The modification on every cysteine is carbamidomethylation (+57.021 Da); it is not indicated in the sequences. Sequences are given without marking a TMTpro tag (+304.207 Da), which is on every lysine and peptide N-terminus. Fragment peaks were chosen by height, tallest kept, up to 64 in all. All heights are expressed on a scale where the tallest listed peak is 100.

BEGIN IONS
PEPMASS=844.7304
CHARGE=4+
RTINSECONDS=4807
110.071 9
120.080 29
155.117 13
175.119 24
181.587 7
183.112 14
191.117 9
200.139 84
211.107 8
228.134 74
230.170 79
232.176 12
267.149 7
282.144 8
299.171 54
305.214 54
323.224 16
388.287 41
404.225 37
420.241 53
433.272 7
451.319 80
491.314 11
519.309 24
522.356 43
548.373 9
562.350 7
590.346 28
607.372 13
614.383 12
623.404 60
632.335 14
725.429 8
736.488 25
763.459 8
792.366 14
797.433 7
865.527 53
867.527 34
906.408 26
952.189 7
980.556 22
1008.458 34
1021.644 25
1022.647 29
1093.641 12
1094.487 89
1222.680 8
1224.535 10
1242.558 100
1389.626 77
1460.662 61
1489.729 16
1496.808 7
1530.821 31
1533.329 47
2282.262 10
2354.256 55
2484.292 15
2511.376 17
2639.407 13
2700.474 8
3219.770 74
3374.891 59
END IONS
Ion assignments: 305.214 -> cleaved tag, 420.241 -> b1, 433.272 -> y5(2+), 451.319 -> y1, 491.314 -> a2, 519.309 -> b2, 522.356 -> y2, 562.350 -> a3, 590.346 -> b3, 623.404 -> y3, 736.488 -> y4, 797.433 -> b9(2+), 865.527 -> y5, 952.189 -> b17(3+), 980.556 -> y6, 1022.647 -> b4, 1093.641 -> y7, 1222.680 -> y8, 2354.256 -> y15, 2511.376 -> b14
Interpretation: DVAKPSEEEQKELDEITAK
Match confidence: secure
Alternatives: nothing close
Chemical formula: C123[13C]28H251N27[15N]8O49
Theoretical neutral mass: 3374.8927 Da
Mass error: -0.1 ppm
Explained intensity: 31%
Bonds covered: 13 of 18
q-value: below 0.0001
Measured neutral mass: 3374.892 Da
Order not shown by the fragments: P5-E9, Q10-K11

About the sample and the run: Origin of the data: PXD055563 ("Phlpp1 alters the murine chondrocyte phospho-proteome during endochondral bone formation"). The sample derives from Mus musculus. Digestion was done with trypsin. Measured on Orbitrap Fusion Lumos.